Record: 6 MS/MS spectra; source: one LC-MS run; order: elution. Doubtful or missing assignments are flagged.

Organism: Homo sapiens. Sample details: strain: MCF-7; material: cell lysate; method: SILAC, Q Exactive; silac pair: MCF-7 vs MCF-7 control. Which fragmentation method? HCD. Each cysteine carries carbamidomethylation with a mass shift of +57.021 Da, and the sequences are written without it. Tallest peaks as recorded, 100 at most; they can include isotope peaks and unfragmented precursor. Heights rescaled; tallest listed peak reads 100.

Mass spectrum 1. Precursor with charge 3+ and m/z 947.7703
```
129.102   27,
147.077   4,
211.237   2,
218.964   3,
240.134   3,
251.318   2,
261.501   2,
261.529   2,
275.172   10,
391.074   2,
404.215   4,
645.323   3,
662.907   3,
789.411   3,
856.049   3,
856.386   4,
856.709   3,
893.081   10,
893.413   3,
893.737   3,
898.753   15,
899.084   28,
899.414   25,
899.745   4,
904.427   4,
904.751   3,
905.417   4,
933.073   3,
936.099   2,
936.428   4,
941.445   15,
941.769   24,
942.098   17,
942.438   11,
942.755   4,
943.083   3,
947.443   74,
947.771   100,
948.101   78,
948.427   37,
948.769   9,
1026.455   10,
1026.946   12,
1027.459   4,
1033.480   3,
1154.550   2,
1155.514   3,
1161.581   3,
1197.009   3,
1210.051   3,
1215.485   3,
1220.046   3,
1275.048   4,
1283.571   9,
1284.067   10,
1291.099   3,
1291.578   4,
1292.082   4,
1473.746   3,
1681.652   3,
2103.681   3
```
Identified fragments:
147.08 y(1)
275.17 y(2)
404.22 y(3)
789.41 y(6)
1161.58 y(9)
645.32 y(10)++
1291.10 y(24)++
1033.48 b(10)
1026.46 b(20)++
1283.57 b(24)++
1210.05 b(23)-H2O++
1275.05 b(24)-NH3++
941.45 precursor-H2O+++
947.44 precursor+++
947.77 precursor+++ isotope
948.10 precursor+++ 2nd isotope
948.43 precursor+++ 3rd isotope
1284.07 b(24)++ isotope
Matches:
  KMASEREGSGSSGTGEQKEDQKEEKQ via the M+1 peak (90%)
Modifications: none
Protein match: Stress-70 protein, mitochondrial (HSPA9, P38646)
Protein's organism: Homo sapiens

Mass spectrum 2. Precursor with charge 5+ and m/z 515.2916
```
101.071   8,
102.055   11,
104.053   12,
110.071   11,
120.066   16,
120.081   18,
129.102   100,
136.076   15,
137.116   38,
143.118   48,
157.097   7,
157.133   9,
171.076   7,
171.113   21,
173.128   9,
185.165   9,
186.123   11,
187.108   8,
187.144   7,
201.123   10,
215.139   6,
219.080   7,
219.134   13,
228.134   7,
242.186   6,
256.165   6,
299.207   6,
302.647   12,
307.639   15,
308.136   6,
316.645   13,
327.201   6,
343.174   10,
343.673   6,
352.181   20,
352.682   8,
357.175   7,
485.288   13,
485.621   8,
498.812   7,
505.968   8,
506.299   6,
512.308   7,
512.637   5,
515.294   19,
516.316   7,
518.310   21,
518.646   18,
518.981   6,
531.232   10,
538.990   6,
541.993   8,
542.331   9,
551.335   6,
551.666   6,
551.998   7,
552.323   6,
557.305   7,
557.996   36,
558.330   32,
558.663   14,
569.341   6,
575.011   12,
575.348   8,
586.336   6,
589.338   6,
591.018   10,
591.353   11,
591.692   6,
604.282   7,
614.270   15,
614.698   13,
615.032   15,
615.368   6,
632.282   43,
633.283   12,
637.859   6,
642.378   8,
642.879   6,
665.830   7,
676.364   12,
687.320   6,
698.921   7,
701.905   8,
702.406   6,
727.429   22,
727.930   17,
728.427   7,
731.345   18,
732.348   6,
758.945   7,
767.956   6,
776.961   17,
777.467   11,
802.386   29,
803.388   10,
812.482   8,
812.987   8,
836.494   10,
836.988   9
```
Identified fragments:
120.07 y(1)
219.13 y(2)
589.34 y(7)
676.36 y(8)
637.86 y(13)++
701.91 y(14)++
505.97 y(15)+++
538.99 y(16)+++
836.49 y(17)++
558.00 y(17)+++
591.02 y(18)+++
614.70 y(19)+++
531.23 b(4)
632.28 b(5)
316.65 b(5)++
731.35 b(6)
802.39 b(7)
102.06 y(1)-H2O
201.12 y(2)-H2O
614.27 b(5)-H2O
307.64 b(5)-H2O++
308.14 b(5)-NH3++
357.18 b(6)-H2O++
219.08 a(2)
515.29 precursor^5
228.13 internal AVG
256.17 internal VGV
327.20 internal VAVG
101.07 immonium Q
104.05 immonium M
506.30 y(15)+++ isotope
558.33 y(17)+++ isotope
558.66 y(17)+++ 2nd isotope
591.35 y(18)+++ isotope
591.69 y(18)+++ 2nd isotope
615.03 y(19)+++ isotope
615.37 y(19)+++ 2nd isotope
633.28 b(5) isotope
702.41 y(14)++ isotope
732.35 b(6) isotope
803.39 b(7) isotope
Matches:
  DMRQTVAVGVIKNVEKKSGGAGKVT (99%)
Modifications: none
Precursor mass error: +1.9 ppm
Protein match: Elongation factor 1-alpha 2 (EEF1A2, Q05639)
Protein's organism: Homo sapiens

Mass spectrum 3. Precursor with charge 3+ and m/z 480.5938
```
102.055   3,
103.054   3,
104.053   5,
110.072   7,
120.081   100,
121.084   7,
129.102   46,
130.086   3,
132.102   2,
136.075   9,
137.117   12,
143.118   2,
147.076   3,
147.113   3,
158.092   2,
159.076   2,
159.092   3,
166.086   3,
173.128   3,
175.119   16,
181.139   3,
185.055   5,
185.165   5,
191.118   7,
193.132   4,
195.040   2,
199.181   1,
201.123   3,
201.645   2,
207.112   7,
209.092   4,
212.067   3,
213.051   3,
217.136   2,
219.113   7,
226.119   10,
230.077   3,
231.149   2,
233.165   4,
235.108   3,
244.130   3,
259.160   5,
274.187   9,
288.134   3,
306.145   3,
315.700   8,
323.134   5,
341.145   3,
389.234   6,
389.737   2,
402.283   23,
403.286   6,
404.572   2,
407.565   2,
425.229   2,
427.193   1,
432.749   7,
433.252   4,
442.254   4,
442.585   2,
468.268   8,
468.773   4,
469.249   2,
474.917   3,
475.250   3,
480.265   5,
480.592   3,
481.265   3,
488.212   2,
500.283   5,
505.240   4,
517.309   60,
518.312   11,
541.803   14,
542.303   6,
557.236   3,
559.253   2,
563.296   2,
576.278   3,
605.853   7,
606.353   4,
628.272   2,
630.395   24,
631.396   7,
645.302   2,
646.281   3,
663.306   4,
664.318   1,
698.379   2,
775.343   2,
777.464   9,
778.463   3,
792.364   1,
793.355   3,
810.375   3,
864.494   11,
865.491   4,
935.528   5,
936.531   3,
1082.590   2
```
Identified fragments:
175.12 y(1)
274.19 y(2)
402.28 y(3)
201.65 y(3)++
517.31 y(4)
259.16 y(4)++
630.40 y(5)
315.70 y(5)++
777.46 y(6)
389.23 y(6)++
864.49 y(7)
432.75 y(7)++
935.53 y(8)
468.27 y(8)++
1082.59 y(9)
541.80 y(9)++
605.85 y(10)++
230.08 b(2)
505.24 b(4)
576.28 b(5)
663.31 b(6)
810.38 b(7)
158.09 y(1)-NH3
193.13 y(3)-NH3++
500.28 y(4)-NH3
212.07 b(2)-H2O
213.05 b(2)-NH3
341.15 b(3)-NH3
488.21 b(4)-NH3
559.25 b(5)-NH3
645.30 b(6)-H2O
646.28 b(6)-NH3
792.36 b(7)-H2O
793.36 b(7)-NH3
474.92 precursor-NH3+++
480.59 precursor+++
159.08 internal AS
191.12 internal FA-CO
207.11 internal SF-CO
219.11 internal FA
235.11 internal SF
244.13 internal N[Deamidated]K
288.13 internal FAS-H2O
306.15 internal FAS
120.08 immonium F
121.08 immonium F isotope
389.74 y(6)++ isotope
403.29 y(3) isotope
433.25 y(7)++ isotope
468.77 y(8)++ isotope
475.25 precursor-NH3+++ isotope
518.31 y(4) isotope
542.30 y(9)++ isotope
606.35 y(10)++ isotope
631.40 y(5) isotope
778.46 y(6) isotope
865.49 y(7) isotope
936.53 y(8) isotope
Matches:
  NN[Deamidated]KFASFIDKVR (65%)
  N[Deamidated]NKFASFIDKVR (30%)

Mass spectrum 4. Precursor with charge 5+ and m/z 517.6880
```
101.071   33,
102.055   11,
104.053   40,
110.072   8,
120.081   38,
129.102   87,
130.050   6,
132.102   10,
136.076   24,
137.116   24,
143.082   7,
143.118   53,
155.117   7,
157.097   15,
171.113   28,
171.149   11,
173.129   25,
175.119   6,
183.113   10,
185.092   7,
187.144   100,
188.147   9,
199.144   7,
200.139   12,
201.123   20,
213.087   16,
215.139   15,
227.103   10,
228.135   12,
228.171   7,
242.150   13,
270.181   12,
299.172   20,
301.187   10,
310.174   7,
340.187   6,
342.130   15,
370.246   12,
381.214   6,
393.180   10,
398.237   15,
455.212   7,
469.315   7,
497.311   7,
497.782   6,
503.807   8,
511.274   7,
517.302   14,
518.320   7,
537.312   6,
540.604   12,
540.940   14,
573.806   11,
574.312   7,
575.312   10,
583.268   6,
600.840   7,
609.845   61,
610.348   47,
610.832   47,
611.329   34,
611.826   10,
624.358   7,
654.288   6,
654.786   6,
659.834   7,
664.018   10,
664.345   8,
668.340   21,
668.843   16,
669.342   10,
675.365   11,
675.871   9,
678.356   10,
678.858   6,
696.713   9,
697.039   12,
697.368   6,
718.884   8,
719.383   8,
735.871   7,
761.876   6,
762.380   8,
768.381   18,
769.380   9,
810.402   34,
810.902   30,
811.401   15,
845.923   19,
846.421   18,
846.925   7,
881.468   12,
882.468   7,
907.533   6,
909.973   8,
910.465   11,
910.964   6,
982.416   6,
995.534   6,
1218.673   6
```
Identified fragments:
393.18 y(3)
573.81 y(9)++
659.83 y(11)++
761.88 y(13)++
810.40 y(14)++
540.60 y(14)+++
845.92 y(15)++
909.97 y(16)++
696.71 y(19)+++
157.10 b(2)
270.18 b(3)
398.24 b(4)
497.31 b(5)
381.21 b(4)-NH3
129.10 a(2)
370.25 a(4)
469.32 a(5)
299.17 internal GLQ
101.07 immonium Q
104.05 immonium M
120.08 immonium F
540.94 y(14)+++ isotope
574.31 y(9)++ isotope
762.38 y(13)++ isotope
810.90 y(14)++ isotope
811.40 y(14)++ 2nd isotope
846.42 y(15)++ isotope
846.93 y(15)++ 2nd isotope
Matches:
  VGLQVVAVKAPGFGDNRKNQLKDM (99%)
Modifications: none
Precursor mass error: +3.1 ppm
Protein match: 60 kDa heat shock protein, mitochondrial (HSPD1, P10809)
Protein's organism: Homo sapiens

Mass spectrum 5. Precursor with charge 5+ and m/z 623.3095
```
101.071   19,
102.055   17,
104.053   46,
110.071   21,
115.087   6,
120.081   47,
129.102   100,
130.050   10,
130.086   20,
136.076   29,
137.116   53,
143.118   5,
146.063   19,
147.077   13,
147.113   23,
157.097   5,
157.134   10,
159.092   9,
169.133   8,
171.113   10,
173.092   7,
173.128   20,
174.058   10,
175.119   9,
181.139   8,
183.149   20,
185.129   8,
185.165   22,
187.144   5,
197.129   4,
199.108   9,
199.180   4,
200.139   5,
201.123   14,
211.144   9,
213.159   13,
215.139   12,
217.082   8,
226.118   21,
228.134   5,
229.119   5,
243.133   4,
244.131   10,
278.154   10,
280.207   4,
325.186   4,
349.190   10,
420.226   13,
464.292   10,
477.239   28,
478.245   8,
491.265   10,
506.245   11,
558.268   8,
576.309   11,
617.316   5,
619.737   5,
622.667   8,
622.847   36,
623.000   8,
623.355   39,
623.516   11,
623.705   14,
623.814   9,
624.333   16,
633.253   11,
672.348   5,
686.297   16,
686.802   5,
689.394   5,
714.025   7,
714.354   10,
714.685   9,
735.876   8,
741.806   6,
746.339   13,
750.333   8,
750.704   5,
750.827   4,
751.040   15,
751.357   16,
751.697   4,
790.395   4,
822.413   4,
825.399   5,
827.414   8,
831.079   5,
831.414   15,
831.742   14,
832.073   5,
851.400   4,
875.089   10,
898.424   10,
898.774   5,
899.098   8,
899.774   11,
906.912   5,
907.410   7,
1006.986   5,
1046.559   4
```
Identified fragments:
147.11 y(1)
278.15 y(2)
349.19 y(3)
420.23 y(4)
491.27 y(5)
686.30 y(12)++
750.33 y(13)++
906.91 y(16)++
714.03 y(19)+++
827.41 y(22)+++
174.06 b(1)
633.25 b(5)
746.34 b(6)
831.08 b(21)+++
898.42 b(23)+++
129.10 y(1)-H2O
130.09 y(1)-NH3
146.06 a(1)
101.07 immonium Q
102.06 immonium E
104.05 immonium M
136.08 immonium Y
686.80 y(12)++ isotope
714.35 y(19)+++ isotope
714.69 y(19)+++ 2nd isotope
907.41 y(16)++ isotope
Matches:
  [Acetyl]-MDKSELVQKAKLAEQAERYDDMAAAMK (99%)
Modifications: acetylation on the N-terminus
Precursor mass error: +2.3 ppm
Protein match: 14-3-3 protein beta/alpha (YWHAB, P31946)
Protein's organism: Homo sapiens

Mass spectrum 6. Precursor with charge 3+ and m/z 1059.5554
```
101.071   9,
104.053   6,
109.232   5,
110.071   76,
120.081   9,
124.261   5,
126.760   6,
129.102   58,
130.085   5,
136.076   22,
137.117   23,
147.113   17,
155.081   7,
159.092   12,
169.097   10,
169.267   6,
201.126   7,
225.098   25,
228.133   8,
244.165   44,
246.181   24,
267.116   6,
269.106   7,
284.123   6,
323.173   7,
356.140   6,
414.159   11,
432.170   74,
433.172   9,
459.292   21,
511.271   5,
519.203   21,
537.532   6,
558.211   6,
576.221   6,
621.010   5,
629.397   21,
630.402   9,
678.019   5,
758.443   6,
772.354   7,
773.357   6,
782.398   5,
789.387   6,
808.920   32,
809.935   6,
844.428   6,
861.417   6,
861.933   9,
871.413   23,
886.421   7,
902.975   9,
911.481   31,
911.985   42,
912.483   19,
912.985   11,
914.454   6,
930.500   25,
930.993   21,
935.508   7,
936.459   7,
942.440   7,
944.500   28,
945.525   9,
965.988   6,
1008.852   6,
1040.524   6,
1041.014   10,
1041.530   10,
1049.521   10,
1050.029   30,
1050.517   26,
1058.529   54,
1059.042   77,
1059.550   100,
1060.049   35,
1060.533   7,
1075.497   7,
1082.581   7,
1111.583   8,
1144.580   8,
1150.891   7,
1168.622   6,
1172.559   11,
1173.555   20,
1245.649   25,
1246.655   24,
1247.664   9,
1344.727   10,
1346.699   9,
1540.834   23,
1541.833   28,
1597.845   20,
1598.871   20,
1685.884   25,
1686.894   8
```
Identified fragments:
147.11 y(1)
246.18 y(2)
459.29 y(4)
629.40 y(6)
758.44 y(7)
1245.65 y(11)
1344.73 y(12)
1540.83 y(14)
129.10 y(1)-H2O
130.09 y(1)-NH3
104.05 immonium M
120.08 immonium F
136.08 immonium Y
159.09 immonium W
630.40 y(6) isotope
1246.66 y(11) isotope
1247.66 y(11) 2nd isotope
1541.83 y(14) isotope
Matches:
  [Acetyl]-RPFFPGLVKYMNSGPVVAMVWEGLNVVK (80%)
  RPFFPGLVK[Acetyl]YMNSGPVVAMVWEGLNVVK (10%)